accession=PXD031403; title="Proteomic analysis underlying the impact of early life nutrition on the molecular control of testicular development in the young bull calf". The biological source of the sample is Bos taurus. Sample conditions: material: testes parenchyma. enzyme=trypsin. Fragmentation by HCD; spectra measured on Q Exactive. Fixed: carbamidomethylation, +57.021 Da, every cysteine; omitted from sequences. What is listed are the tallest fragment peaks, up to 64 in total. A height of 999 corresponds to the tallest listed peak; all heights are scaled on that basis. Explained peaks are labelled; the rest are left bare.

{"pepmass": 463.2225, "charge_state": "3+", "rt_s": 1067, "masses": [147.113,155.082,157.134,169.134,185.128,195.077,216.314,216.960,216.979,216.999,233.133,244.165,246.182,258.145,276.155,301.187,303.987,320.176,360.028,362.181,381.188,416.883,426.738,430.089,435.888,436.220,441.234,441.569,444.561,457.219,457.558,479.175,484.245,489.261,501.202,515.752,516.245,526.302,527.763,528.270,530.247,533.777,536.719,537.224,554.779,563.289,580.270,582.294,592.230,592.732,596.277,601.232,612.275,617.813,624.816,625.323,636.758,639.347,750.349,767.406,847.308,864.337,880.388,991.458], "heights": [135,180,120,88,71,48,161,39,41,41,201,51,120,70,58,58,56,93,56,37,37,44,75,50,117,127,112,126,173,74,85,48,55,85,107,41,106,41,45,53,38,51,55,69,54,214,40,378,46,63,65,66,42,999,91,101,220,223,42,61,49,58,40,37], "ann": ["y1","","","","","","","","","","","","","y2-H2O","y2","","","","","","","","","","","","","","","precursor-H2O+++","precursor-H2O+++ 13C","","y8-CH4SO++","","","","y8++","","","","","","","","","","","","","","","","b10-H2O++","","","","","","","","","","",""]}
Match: QEVM(+15.99)RPPEEEK
P(correct): 0.90
Mods: oxidation on M4
Formula: C57H94N16O22S
Monoisotopic mass: 1386.6449 Da
Precursor mass error: +0.5 ppm
Intensity explained: 10%
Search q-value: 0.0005
From protein: Nestin (NES, A0AAA9SDR8)
Location: 929-939
Organism: Bos taurus
Observed mass: 1386.646 Da
Residues whose order the peaks leave open: Q1-V3, M4-E9